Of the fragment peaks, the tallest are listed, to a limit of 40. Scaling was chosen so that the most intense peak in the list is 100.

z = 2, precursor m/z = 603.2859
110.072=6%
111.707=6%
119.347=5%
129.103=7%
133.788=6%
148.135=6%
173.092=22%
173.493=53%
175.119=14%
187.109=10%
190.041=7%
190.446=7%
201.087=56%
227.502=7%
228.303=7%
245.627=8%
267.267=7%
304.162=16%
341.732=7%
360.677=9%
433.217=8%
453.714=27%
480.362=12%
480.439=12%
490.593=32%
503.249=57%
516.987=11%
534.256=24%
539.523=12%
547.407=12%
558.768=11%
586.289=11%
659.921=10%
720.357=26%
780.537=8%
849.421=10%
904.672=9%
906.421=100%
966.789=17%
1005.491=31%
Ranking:
* AEVGEK[+58.0055]TEER (leaning)
Marked peaks: 906.421: y7 | 503.249: y8²⁺ | 201.087: b2 | 1005.491: y8 | 453.714: y7²⁺ | 720.357: y5 | 534.256: y4 | 173.092: a2 | 304.162: y2 | 175.119: y1 | 558.768: y9-H2O²⁺ | 360.677: y5²⁺

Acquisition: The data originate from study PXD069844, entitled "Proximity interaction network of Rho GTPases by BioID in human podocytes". Sample from Homo sapiens. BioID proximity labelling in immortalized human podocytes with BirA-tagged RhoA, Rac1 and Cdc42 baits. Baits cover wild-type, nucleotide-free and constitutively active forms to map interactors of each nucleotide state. Proteolytic enzyme: trypsin. Measured on Orbitrap Fusion.